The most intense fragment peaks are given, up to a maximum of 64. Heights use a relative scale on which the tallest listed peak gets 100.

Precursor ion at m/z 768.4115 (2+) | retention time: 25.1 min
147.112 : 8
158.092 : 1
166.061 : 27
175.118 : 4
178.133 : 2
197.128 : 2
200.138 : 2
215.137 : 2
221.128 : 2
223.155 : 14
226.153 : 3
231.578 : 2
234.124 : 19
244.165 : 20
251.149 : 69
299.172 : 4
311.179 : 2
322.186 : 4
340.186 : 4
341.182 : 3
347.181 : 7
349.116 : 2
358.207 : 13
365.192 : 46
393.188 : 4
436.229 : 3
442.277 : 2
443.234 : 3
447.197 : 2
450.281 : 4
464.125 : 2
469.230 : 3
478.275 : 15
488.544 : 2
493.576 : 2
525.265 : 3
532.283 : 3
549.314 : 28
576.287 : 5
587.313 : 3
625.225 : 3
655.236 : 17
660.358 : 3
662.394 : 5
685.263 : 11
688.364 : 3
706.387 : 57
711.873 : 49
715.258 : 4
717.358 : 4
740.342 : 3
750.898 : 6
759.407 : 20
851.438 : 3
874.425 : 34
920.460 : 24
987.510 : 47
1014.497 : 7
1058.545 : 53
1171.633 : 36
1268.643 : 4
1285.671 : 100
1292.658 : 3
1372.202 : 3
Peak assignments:
147.112: y1
223.155: a2
226.153: y2-H2O
244.165: y2
251.149: b2
299.172: int(NLA)
341.182: y3-NH3
347.181: b3-H2O
358.207: y3
365.192: b3
436.229: int(HNLA)
450.281: a4
478.275: b4
532.283: b5-NH3
549.314: b5
587.313: y5
662.394: b6
688.364: y6
711.873: y13^2
874.425: y8
987.510: y9
1058.545: y10
1171.633: y11
1268.643: y12-NH3
1285.671: y12
1292.658: b12
Suggested sequence: IHNLAIDATTQNPK
Confidence: 99%
PTMs: none
Elemental formula: C66H110N20O22
Calculated mass: 1534.8104 Da
Error: -1.2 ppm
Bonds covered: 11 of 13
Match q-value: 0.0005
Species: Arabidopsis thaliana
Specificity: one end was not made by the enzyme
Residues whose order the peaks leave open: D7-A8, T10-Q11

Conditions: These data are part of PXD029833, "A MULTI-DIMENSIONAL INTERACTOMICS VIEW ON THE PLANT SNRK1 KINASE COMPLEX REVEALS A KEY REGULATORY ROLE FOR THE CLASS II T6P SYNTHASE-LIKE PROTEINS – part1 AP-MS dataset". Species: Arabidopsis thaliana. Proteolysis: trypsin.